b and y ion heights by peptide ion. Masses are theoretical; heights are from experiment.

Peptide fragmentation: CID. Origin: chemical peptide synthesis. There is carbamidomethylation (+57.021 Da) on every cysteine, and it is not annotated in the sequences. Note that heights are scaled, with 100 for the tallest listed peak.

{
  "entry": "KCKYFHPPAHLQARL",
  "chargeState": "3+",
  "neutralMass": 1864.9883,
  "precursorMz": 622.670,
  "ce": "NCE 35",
  "m_z": [209.12, 244.15, 288.20, 289.13, 290.65, 359.24, 364.18, 369.22, 417.23, 432.71, 453.27, 481.24, 487.30, 501.80, 529.77, 565.28, 570.33, 580.29, 600.38, 633.81, 643.86, 690.36, 725.39, 727.36, 737.44, 754.39, 789.90, 808.48, 864.42, 867.95, 869.45, 905.53, 1002.58, 1139.64],
  "abundance": [2, 3, 1, 4, 1, 2, 1, 5, 4, 6, 12, 10, 10, 100, 9, 18, 14, 72, 26, 3, 5, 5, 21, 5, 12, 5, 42, 4, 44, 17, 84, 15, 23, 2],
  "ann": ["b3^2+", "y4^2+", "y2", "b2", "b4^2+", "y3", "b5^2+", "y6^2+", "b3", "b6^2+", "y8^2+", "b7^2+", "y4", "y9^2+", "b8^2+", "b9^2+", "y10^2+", "b4", "y5", "b10^2+", "y11^2+", "b11^2+", "y12^2+", "b5", "y6", "b12^2+", "b13^2+", "y7", "b6", "b14^2+", "y14^2+", "y8", "y9", "y10"]
}

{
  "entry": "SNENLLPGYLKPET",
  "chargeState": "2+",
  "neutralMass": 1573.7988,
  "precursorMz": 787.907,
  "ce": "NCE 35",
  "m_z": [346.16, 445.17, 474.26, 558.25, 587.34, 622.85, 663.86, 671.34, 687.37, 728.38, 744.39, 750.40, 768.39, 807.42, 825.41, 904.48, 988.47, 1017.56, 1101.56, 1130.65, 1229.65],
  "abundance": [12, 3, 8, 6, 8, 1, 2, 34, 3, 40, 1, 3, 1, 2, 1, 100, 6, 15, 13, 4, 20],
  "ann": ["y3", "b4", "y4", "b5", "y5", "y11^2+", "b12^2+", "b6", "y12^2+", "b13^2+", "y13^2+", "y6", "b7", "y7", "b8", "y8", "b9", "y9", "b10", "y10", "b11"]
}

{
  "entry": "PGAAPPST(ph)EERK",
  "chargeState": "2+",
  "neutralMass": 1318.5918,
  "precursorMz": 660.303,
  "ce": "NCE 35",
  "m_z": [226.12, 297.16, 303.21, 394.21, 415.18, 432.26, 463.70, 491.26, 512.23, 547.75, 561.30, 578.29, 583.27, 587.25, 611.78, 742.31, 829.35, 888.35, 926.40, 1017.39, 1023.45, 1094.49],
  "abundance": [6, 14, 3, 3, 2, 4, 7, 1, 11, 5, 3, 2, 3, 5, 100, 3, 3, 2, 5, 2, 20, 1],
  "ann": ["b3", "b4", "y2", "b5", "y6^2+", "y3", "y7^2+", "b6", "y8^2+", "y9^2+", "y4", "b7", "y10^2+", "b11^2+", "y11^2+", "y5", "y6", "b9", "y7", "b10", "y8", "y9"]
}

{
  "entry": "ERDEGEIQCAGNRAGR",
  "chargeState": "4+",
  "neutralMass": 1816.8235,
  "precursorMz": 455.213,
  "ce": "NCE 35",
  "m_z": [287.81, 315.68, 330.49, 351.19, 358.65, 368.19, 401.18, 411.20, 415.19, 430.21, 431.21, 479.22, 495.24, 530.22, 551.78, 559.23, 587.24, 594.75, 616.30, 716.28, 829.37],
  "abundance": [3, 6, 15, 12, 8, 38, 8, 1, 16, 2, 59, 8, 100, 2, 27, 3, 2, 2, 2, 20, 3],
  "ann": ["y8^3+", "y6^2+", "y9^3+", "y7^2+", "b6^2+", "y10^3+", "b3", "y11^3+", "b7^2+", "y12^3+", "y8^2+", "b8^2+", "y9^2+", "b4", "y10^2+", "b9^2+", "b5", "b10^2+", "y11^2+", "b6", "b7"]
}

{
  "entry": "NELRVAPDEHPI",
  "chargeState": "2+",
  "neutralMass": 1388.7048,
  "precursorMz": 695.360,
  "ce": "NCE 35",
  "m_z": [229.15, 342.20, 354.17, 366.21, 495.26, 513.28, 517.27, 573.82, 581.29, 610.28, 612.35, 629.81, 638.34, 683.38, 707.34, 778.37, 877.44, 895.46, 1024.51, 1033.54, 1146.63, 1161.56],
  "abundance": [40, 2, 2, 3, 42, 6, 13, 26, 78, 3, 4, 85, 42, 25, 9, 3, 3, 100, 44, 1, 4, 88],
  "ann": ["y2", "b6^2+", "y6^2+", "y3", "y4", "b4", "y9^2+", "y10^2+", "b10^2+", "y5", "b5", "b11^2+", "y11^2+", "b6", "y6", "y7", "y8", "b8", "b9", "y9", "y10", "b10"]
}

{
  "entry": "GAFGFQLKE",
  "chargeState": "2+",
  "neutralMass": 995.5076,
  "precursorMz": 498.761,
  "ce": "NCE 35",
  "m_z": [148.06, 259.15, 276.13, 333.16, 361.20, 389.24, 425.23, 434.73, 470.25, 480.22, 517.30, 608.28, 664.37, 721.37, 849.46, 868.46],
  "abundance": [11, 2, 35, 8, 7, 12, 25, 100, 26, 27, 11, 9, 13, 80, 52, 11],
  "ann": ["y1", "y4^2+", "b3", "b4", "y6^2+", "y3", "b8^2+", "y7^2+", "y8^2+", "b5", "y4", "b6", "y5", "b7", "b8", "y7"]
}

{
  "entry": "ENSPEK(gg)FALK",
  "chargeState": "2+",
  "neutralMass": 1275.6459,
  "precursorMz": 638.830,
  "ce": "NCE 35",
  "m_z": [244.09, 260.20, 331.23, 428.18, 473.77, 478.30, 517.29, 557.22, 565.78, 574.31, 720.44, 799.36, 849.48, 946.54, 1017.46, 1033.57, 1130.55],
  "abundance": [7, 12, 21, 6, 100, 42, 57, 3, 4, 25, 19, 5, 7, 51, 4, 27, 7],
  "ann": ["b2", "y2", "y3", "b4", "y7^2+", "y4", "y8^2+", "b5", "b9^2+", "y9^2+", "y5", "b6", "y6", "y7", "b8", "y8", "b9"]
}

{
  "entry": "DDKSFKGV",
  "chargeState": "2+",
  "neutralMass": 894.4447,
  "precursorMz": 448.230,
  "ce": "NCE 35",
  "m_z": [175.11, 231.06, 303.20, 333.20, 359.16, 361.18, 389.69, 390.72, 537.30, 593.26, 665.40, 721.35, 778.37],
  "abundance": [9, 4, 6, 38, 4, 3, 7, 100, 37, 7, 8, 15, 1],
  "ann": ["y2", "b2", "y3", "y6^2+", "b3", "b6^2+", "b7^2+", "y7^2+", "y5", "b5", "y6", "b6", "b7"]
}

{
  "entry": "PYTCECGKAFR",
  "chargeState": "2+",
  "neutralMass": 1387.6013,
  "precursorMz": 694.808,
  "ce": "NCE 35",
  "m_z": [261.12, 289.67, 322.19, 362.17, 393.22, 498.70, 514.23, 521.32, 522.20, 534.22, 564.75, 578.34, 607.75, 646.28, 651.24, 738.37, 811.27, 867.41, 868.30, 996.39, 1027.44, 1067.43, 1128.49, 1214.50, 1291.56],
  "abundance": [10, 2, 8, 13, 23, 1, 8, 6, 4, 2, 100, 22, 1, 55, 19, 40, 5, 28, 9, 18, 43, 8, 70, 15, 6],
  "ann": ["b2", "y5^2+", "y2", "b3", "y3", "b8^2+", "y8^2+", "y4", "b4", "b9^2+", "y9^2+", "y5", "b10^2+", "y10^2+", "b5", "y6", "b6", "y7", "b7", "b8", "y8", "b9", "y9", "b10", "y10"]
}

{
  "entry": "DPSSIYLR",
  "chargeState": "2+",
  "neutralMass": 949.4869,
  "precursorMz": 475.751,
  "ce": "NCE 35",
  "m_z": [175.12, 213.09, 282.68, 288.20, 300.12, 369.71, 387.15, 418.24, 451.27, 500.24, 564.35, 651.38, 663.30, 738.41, 776.38, 835.47],
  "abundance": [11, 31, 4, 19, 26, 17, 13, 32, 100, 13, 65, 61, 7, 55, 9, 2],
  "ann": ["y1", "b2", "y4^2+", "y2", "b3", "y6^2+", "b4", "y7^2+", "y3", "b5", "y4", "y5", "b6", "y6", "b7", "y7"]
}

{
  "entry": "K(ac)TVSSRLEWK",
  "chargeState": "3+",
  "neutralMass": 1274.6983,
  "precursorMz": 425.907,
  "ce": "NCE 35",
  "m_z": [147.11, 272.16, 273.15, 288.16, 333.19, 351.20, 366.21, 371.23, 407.74, 409.73, 453.25, 458.26, 462.23, 472.26, 502.78, 545.29, 553.30, 565.30, 575.32, 943.52],
  "abundance": [4, 15, 2, 10, 37, 3, 2, 5, 12, 8, 27, 7, 2, 31, 100, 4, 54, 7, 3, 3],
  "ann": ["y1", "b2", "b5^2+", "y4^2+", "y2", "b6^2+", "y5^2+", "b3", "b7^2+", "y6^2+", "y7^2+", "b4", "y3", "b8^2+", "y8^2+", "b5", "y9^2+", "b9^2+", "y4", "b8"]
}

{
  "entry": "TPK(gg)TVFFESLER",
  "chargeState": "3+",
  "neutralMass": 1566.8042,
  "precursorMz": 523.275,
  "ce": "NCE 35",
  "m_z": [175.12, 199.11, 252.64, 304.16, 317.16, 321.18, 390.70, 394.72, 417.25, 441.25, 464.23, 468.25, 504.28, 513.77, 532.77, 542.29, 564.29, 576.29, 633.32, 641.36, 685.36, 697.35, 733.89, 780.39, 788.43, 927.46, 935.50, 1064.54],
  "abundance": [8, 3, 3, 23, 5, 5, 34, 27, 29, 6, 26, 53, 100, 14, 24, 4, 2, 24, 74, 22, 10, 5, 2, 28, 42, 4, 8, 2],
  "ann": ["y1", "b2", "y4^2+", "y2", "y5^2+", "b5^2+", "y6^2+", "b6^2+", "y3", "b3", "y7^2+", "b7^2+", "y4", "y8^2+", "b8^2+", "b4", "y9^2+", "b9^2+", "y5", "b5", "y10^2+", "b11^2+", "y11^2+", "y6", "b6", "y7", "b7", "b8"]
}